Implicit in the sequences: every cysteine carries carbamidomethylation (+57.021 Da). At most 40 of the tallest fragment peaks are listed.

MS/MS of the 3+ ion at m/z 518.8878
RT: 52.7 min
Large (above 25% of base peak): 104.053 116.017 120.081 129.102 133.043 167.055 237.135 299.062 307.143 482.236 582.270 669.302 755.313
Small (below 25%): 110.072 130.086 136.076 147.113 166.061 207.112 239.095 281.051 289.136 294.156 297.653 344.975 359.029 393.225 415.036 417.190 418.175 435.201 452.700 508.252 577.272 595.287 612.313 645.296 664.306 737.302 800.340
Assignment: VHGVDSCMSFQCK
Certainty: 0.99
Other candidates: nothing close
Modified residues: only the fixed ones | Formula: C63H99N19O21S3 | Mass error: -0.6 ppm | Intensity explained: 62% | Bonds covered: 11 of 12 | Measured neutral mass: 1553.642 Da | Residues the ladder does not order: V1-H2
Ions assigned:
* 147.113 = y1
* 307.143 = y2
* 435.201 = y3
* 582.270 = y4
* 669.302 = y5
* 800.340 = y6
* 237.135 = b2
* 294.156 = b3
* 393.225 = b4
* 508.252 = b5
* 595.287 = b6
* 755.313 = b7
* 129.102 = y1-H2O
* 130.086 = y1-NH3
* 417.190 = y3-H2O
* 418.175 = y3-NH3
* 577.272 = b6-H2O
* 289.136 = b6-H2O²⁺
* 737.302 = b7-H2O
* 104.053 = imm(M)
* 110.072 = imm(H)
* 120.081 = imm(F)
* 133.043 = imm(C(cam))

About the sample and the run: Material from Macaca mulatta was analysed. The sample: material: cerebrospinal fluid. Proteolytic enzyme: trypsin. Tandem mass spectra were obtained on Q Exactive by means of HCD fragmentation.